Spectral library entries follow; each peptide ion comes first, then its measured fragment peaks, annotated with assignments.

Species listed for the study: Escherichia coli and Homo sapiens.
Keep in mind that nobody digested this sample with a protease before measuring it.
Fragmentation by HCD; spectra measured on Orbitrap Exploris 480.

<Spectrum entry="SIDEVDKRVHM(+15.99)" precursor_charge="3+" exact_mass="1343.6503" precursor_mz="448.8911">
<x>173.128 129.102 572.774 540.775 110.071 245.077 201.124 490.252 218.150 412.762 120.081 136.076 217.082 710.334 166.053 515.259 186.124 801.403 476.252 343.693 394.125 678.310 335.182 564.261 686.372 563.767 450.741 362.027 737.397 128.107 311.693 418.746 141.102 421.270 506.257 159.113 499.258 134.045 303.112 629.329 564.778 483.267 900.495 743.386 267.115 156.077 558.293 842.457 474.262 318.684 650.319 979.525 605.880 361.028 401.212 419.735 169.097 622.382 451.249 531.777 579.246 200.104 453.750 439.762 518.266 636.365 428.743 521.333 432.744 836.491 502.249 228.173 173.091 155.118 446.274 239.114 679.332 118.086 687.385 702.391 261.170 814.460 393.225 441.744 549.334 175.107 143.118 301.151 147.076 360.033 439.211 444.263 183.149 383.206 112.087 130.050 261.009 199.072 120.065 226.118</x>
<int>10000 6968 4490 2440 1638 1337 1329 1247 1114 1082 989 986 913 834 805 786 784 687 676 657 643 608 608 599 560 559 554 476 438 425 417 379 375 357 352 351 347 334 333 329 320 320 315 313 305 299 298 282 282 281 281 281 280 278 275 269 268 262 254 253 251 249 247 246 240 240 239 239 238 238 236 235 234 230 227 224 219 211 209 208 208 207 205 204 204 199 194 189 185 181 181 179 178 178 176 176 173 173 172 172</int>
<assignment>"a(2)" "" "y(9)^2" "y(9)-CH4SO^2" "immonium H" "" "b(2)" "" "" "" "" "" "" "" "y(1)" "y(8)^2" "" "y(6)" "" "y(5)^2" "" "" "y(5)-NH3^2" "y(9)-NH3^2" "y(5)" "y(9)-H2O^2" "y(7)^2" "" "" "" "y(5)-CH4SO^2" "" "" "" "y(8)-H2O^2" "" "" "" "y(2)" "" "" "" "" "" "" "" "" "" "" "" "" "" "" "" "y(6)^2" "" "" "y(5)-CH4SO" "" "" "" "" "" "" "" "" "" "internal-KRVH" "" "" "" "" "" "" "" "y(2)-CH4SO" "" "" "" "" "" "" "" "" "" "" "" "" "" "" "" "" "" "" "immonium R-NH3" "" "" "" "" ""</assignment>
</Spectrum>
Confidence: very high

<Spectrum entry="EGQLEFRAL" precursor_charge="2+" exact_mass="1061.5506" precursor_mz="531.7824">
<x>635.352 506.309 748.436 297.120 129.102 186.088 120.081 169.061 365.182 110.071 136.076 359.241 315.131 617.342 197.129 429.746 129.066 876.492 933.517 269.125 132.102 243.133 410.204 859.471 382.210 141.066 167.020 287.150 433.221 203.140 842.420 201.124 304.177 204.098 187.144 187.072 573.259 173.128 860.451 280.093 215.139 504.261 546.304 225.124 183.149 157.134 342.215 393.226 155.082 657.344 375.216 728.377 115.087 804.419 143.118 159.092 522.270 214.155 460.566 916.490 645.345 489.283 310.176 712.410 393.178 400.223 171.113 156.077 398.181 130.050 758.419 486.247 600.315 169.133 451.234 730.409 885.459 428.214 602.257 825.400 228.171 589.348 159.076 710.337 355.666 690.354 539.250 254.151 713.401 141.102 913.463 779.427 249.160 823.417 354.166 899.518 608.812 242.150 594.817 183.113</x>
<int>10000 7793 7656 7422 3281 2703 2214 2069 1959 1826 1744 1561 1552 1549 1462 1238 807 769 754 664 651 598 568 564 537 487 484 434 405 397 380 365 343 342 340 333 306 303 303 299 292 261 254 236 235 234 231 226 225 225 224 220 217 216 210 210 210 209 209 204 203 201 196 192 190 188 187 183 182 182 182 181 179 178 178 172 171 171 170 170 168 166 162 158 156 156 152 151 150 149 148 148 146 146 145 144 144 143 140 137</int>
<assignment>"y(5)" "y(4)" "y(6)" "b(3)-H2O" "" "internal-GQ" "immonium F" "b(2)-H2O" "" "" "" "y(3)" "b(3)" "y(5)-H2O" "" "y(7)-H2O^2" "" "y(7)" "y(8)" "" "y(1)" "internal-LE" "b(4)-H2O" "y(7)-NH3" "" "" "" "" "internal-EFR" "y(2)" "b(7)-H2O" "" "internal-FR" "" "" "b(2)" "" "" "" "" "internal-LE-CO" "internal-EFRA" "internal-LEFR" "internal-LE-H2O" "" "" "y(3)-NH3" "" "" "" "internal-FRA" "" "" "" "" "" "" "internal-QL-CO" "" "y(8)-NH3" "" "y(4)-NH3" "" "" "" "a(4)" "" "" "" "" "" "" "" "" "" "" "" "b(4)" "" "" "" "" "a(2)" "" "" "" "b(5)-H2O" "" "" "" "b(8)-H2O" "" "" "" "" "" "" "internal-QL" "" ""</assignment>
</Spectrum>
Confidence: very high

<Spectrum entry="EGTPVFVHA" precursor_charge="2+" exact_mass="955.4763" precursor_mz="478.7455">
<x>227.114 335.190 473.251 669.371 110.071 169.133 572.320 224.103 187.071 344.197 326.183 129.102 197.128 169.061 384.203 580.322 270.109 242.114 443.265 120.081 321.155 181.096 290.666 136.075 349.151 552.329 159.077 183.113 237.135 288.120 415.271 153.102 420.223 448.221 159.092 209.104 376.705 405.220 438.233 483.271 320.074 269.162 201.124 367.163 370.210 274.120 141.066 113.071 595.293 339.168 171.113 299.672 651.363 456.266 583.321 460.732 143.118 463.766 770.421 366.556 131.082 323.140 402.213 544.321 239.116 214.156 132.102 276.667 195.113 225.086 242.145 570.333 240.136 469.284 534.655 302.117 827.437 612.343 260.126 209.139 332.186 341.186 244.093 421.234 711.343 904.521 385.718 455.271 175.120 112.087 166.062 485.248 603.319 467.304 130.065 205.036 156.077 224.136 173.130 460.252</x>
<int>10000 7588 6577 6060 5337 4163 3938 3220 2903 2869 2754 2539 2081 2006 1926 1736 1680 1603 1566 1467 1426 1212 1164 1134 1112 1077 959 945 865 854 831 817 748 742 731 715 709 656 634 512 503 462 424 424 419 397 387 379 376 371 367 362 361 339 323 316 310 307 304 302 277 274 273 262 260 257 243 241 238 238 235 235 233 233 230 228 225 224 221 218 217 213 212 207 207 202 200 199 198 198 198 196 195 195 193 193 190 190 188 188</int>
<assignment>"y(2)" "y(6)^2" "y(4)" "y(6)" "immonium H" "internal-PV-CO" "y(5)" "" "b(2)" "internal-PVF" "y(3)" "" "internal-PV" "b(2)-H2O" "internal-FVH" "internal-PVFVH" "b(3)-H2O" "" "internal-PVFV" "immonium F" "" "" "" "" "" "" "a(2)" "" "internal-VH" "b(3)" "" "" "" "" "" "y(2)-H2O" "y(7)-H2O^2" "y(8)-H2O^2" "" "internal-VFVH" "" "" "" "b(4)-H2O" "" "" "" "" "" "" "" "" "" "" "" "" "" "" "y(7)" "" "" "" "" "" "" "" "" "" "" "" "" "" "" "" "" "" "y(8)" "" "a(3)" "internal-VH-CO" "" "" "" "" "" "" "y(7)^2" "" "" "" "" "" "" "" "" "" "" "" "" ""</assignment>
</Spectrum>
Confidence: very high

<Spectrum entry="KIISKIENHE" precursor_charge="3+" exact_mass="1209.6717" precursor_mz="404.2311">
<x>129.102 110.071 856.416 199.180 641.289 197.165 528.201 485.253 398.555 541.797 428.711 136.076 357.912 205.916 216.135 374.191 447.725 120.081 148.061 285.119 225.160 399.164 632.334 769.384 510.193 227.175 688.872 839.391 385.196 511.184 400.979 130.050 442.304 132.102 533.289 570.399 709.368 567.292 838.408 265.131 266.156 381.152 156.077 623.324 201.124 271.152 392.882 260.197 503.243 513.280 532.798 624.266 475.275 476.740 969.502 494.244 340.206 313.887 173.129 321.151 445.751 493.171 447.908 239.114 476.249 822.438 169.061 681.367 198.123 477.271 387.207 509.808 281.914 252.108 338.246 223.927 497.282 175.119 794.456 537.291 537.782 329.220 414.310 390.210 593.831 679.865 710.362 466.242 519.256 515.278 671.362 319.734 496.608 171.113 333.733 376.682 230.150 330.678 392.555 224.176</x>
<int>10000 3660 3428 2781 2712 2681 2520 2319 2119 1824 1650 1610 1396 1383 1375 1334 1295 1282 1157 1068 998 992 960 922 897 865 814 793 756 755 645 584 580 578 572 554 527 524 497 495 487 484 482 465 463 462 444 435 435 397 396 393 384 374 373 370 368 365 359 351 351 346 333 332 330 328 324 323 317 307 305 303 302 295 294 289 285 285 284 280 279 276 273 271 263 262 259 259 257 257 251 251 250 249 243 239 238 238 232 225</int>
<assignment>"" "immonium H" "y(7)" "internal-II-CO" "y(5)" "" "y(4)" "y(8)^2" "prec-NH3^3" "y(9)^2" "y(7)^2" "" "" "" "internal-SK" "" "" "" "y(1)" "y(2)" "b(2)-NH3" "y(3)" "" "y(6)" "y(4)-H2O" "internal-II" "" "y(7)-NH3" "y(6)^2" "y(4)-NH3" "" "y(1)-H2O" "b(4)" "" "" "b(5)" "" "" "y(7)-H2O" "" "" "y(3)-H2O" "" "" "internal-IS" "" "" "" "" "" "" "y(5)-NH3" "" "y(8)-NH3^2" "y(8)" "" "" "" "internal-IS-CO" "y(5)^2" "" "" "" "" "y(8)-H2O^2" "" "" "" "internal-SK-H2O" "" "" "" "" "internal-NH" "b(3)-NH3" "" "" "" "" "" "" "internal-ISK" "a(4)" "" "" "" "" "" "" "" "" "" "" "" "b(6)-NH3^2" "y(6)-NH3^2" "" "" "" "b(2)-H2O"</assignment>
</Spectrum>
Confidence: very high